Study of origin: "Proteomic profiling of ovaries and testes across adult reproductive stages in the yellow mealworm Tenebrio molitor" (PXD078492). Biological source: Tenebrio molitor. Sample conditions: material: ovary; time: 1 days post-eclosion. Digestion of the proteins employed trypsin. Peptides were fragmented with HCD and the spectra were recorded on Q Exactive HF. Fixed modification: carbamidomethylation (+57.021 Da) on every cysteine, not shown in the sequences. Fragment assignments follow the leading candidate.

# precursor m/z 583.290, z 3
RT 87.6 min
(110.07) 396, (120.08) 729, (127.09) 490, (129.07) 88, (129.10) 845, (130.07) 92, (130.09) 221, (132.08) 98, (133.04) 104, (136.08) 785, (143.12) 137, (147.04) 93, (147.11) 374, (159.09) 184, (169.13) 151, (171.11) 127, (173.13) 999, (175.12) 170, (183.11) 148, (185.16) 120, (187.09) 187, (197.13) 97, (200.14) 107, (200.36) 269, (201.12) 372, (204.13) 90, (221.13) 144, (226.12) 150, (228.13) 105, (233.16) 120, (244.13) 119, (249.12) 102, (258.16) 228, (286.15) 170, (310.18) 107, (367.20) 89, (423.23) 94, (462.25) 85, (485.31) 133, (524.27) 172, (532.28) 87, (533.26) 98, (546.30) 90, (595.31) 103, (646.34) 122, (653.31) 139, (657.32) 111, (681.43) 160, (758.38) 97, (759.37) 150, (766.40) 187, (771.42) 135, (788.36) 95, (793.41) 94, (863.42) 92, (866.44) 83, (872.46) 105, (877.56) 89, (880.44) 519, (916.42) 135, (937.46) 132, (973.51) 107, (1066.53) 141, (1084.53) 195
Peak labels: y1 +K at 147.11; y8 at 937.46; y9 +F at 1084.53; b2 +SI at 201.12; y1-H2O at 129.10; y1-NH3 at 130.09; y6-H2O(2+) at 367.20; y9-H2O at 1066.53; b2-H2O at 183.11; a2 at 173.13; imm(F) at 120.08; imm(Y) at 136.08
Rank 1: SIYGN[Deamidated]KFADENFTLK, moderate
Precursor neutral mass: 1746.848 Da